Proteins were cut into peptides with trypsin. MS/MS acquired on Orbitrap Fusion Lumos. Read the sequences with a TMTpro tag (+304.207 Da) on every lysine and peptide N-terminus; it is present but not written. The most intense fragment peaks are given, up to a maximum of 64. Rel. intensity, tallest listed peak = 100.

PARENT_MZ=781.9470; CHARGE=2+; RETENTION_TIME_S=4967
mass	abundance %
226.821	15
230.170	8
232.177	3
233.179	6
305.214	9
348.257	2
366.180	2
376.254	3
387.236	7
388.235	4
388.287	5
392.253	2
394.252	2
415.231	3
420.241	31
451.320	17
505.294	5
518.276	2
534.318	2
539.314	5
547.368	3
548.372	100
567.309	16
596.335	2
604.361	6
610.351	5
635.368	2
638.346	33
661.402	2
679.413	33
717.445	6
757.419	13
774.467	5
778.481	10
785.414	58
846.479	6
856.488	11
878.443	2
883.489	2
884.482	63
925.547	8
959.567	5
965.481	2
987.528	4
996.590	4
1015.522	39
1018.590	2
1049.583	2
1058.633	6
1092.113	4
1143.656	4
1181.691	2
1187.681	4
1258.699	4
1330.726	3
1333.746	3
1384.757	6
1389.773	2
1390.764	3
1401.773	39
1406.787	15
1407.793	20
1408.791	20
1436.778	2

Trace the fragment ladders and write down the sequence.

The precursor at m/z 781.9470, charge 2+, has a neutral mass of 1561.879 Da.

In the y series, reading runs from the C-terminus and begins at water plus a proton (19.018):
y1 451.320: +432.302 = K(+304.21)
y2 548.372: +97.052 = P
y3 679.413: +131.041 = M
y4 778.481: +99.068 = V
y5 925.547: +147.066 = F
y6 996.590: +71.043 = A
y7 1143.656: +147.066 = F
Mass difference, last y ion to MH+: 419.23 = D with the terminal +304.21

b series, read from the N-terminus, beginning at a proton (1.007):
b1 420.241: +419.234 = D with the terminal +304.21
b2 567.309: +147.068 = F
b3 638.346: +71.037 = A
b4 785.414: +147.068 = F
b5 884.482: +99.068 = V
b6 1015.522: +131.040 = M
MH+ less water exceeds the last b ion by 529.35, corresponding to a gap (could be K(+304.21) + P, in either order)

Peptide: DFAFVMPK | calculated mass: 1561.882 Da.

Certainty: 0.99
Assigned peaks: 548.372: y2, 884.482: b5, 785.414: b4, 1015.522: b6, 638.346: b3, 679.413: y3, 420.241: b1, 451.320: y1, 567.309: b2, 757.419: a4, 856.488: a5, 778.481: y4, 305.214: whole tag, 925.547: y5, 539.314: a2, 610.351: a3, 1143.656: y7, 987.528: a6, 996.590: y6, 366.180: internal FAF, 661.402: y3-18
Further peaks fit a co-eluting peptide: AEVIGPFLTGVR [z=2] - 505.294: b2, 604.361: b3, 717.445: b4, 774.467: b5, 846.479: y8, 959.567: y9, 1018.590: b7, 1058.633: y10, 1187.681: y11